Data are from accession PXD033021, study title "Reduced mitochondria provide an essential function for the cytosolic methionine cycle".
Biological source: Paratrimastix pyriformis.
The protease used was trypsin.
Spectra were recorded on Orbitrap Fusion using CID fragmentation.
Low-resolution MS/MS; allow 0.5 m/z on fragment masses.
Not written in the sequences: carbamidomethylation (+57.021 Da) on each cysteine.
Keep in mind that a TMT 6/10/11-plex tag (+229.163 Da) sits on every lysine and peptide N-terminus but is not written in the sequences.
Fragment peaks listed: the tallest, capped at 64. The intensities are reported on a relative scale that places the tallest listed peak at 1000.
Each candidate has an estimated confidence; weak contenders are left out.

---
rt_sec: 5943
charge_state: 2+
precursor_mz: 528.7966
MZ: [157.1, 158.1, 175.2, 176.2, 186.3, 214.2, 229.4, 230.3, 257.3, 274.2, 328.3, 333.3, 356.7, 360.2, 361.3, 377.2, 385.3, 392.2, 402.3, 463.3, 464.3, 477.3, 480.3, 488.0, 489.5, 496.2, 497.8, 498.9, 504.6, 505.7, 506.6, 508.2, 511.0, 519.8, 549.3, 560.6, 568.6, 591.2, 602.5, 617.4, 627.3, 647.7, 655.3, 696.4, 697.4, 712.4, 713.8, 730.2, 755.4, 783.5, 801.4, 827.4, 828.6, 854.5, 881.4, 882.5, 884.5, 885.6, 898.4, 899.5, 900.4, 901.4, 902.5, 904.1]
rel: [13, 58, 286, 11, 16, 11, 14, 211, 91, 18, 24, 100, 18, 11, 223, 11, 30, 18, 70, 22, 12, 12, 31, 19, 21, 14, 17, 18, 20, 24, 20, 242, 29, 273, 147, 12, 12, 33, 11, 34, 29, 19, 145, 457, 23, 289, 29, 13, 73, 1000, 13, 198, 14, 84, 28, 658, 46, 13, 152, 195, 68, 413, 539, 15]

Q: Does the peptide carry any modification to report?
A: No modification to report.

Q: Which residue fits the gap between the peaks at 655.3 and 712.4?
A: The interval measures 57.1 and matches glycine (G), residue mass 57.0.

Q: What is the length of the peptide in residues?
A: 7 residues in total.

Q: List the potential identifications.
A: MFFGAVR
Estimated confidence: very strong
Alternatives: none found

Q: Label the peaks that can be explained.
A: y1-17 158.1 | y1 175.2 | y2-17 257.3 | y3-17 328.3 | a1 333.3 | b1 361.3 | y4-17 385.3 | y4 402.3 | a2 480.3 | b2 508.2 | prec-18^2+ 519.8 | y5 549.3 | a3 627.3 | b3 655.3 | y6 696.4 | y6 iso1 697.4 | b4 712.4 | a5 755.4 | b5 783.5 | a6 854.5 | b6 882.5

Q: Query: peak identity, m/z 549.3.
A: The peak at m/z 549.3 is assigned to y5, which represents the last 5 residues (FGAVR), charge 1+.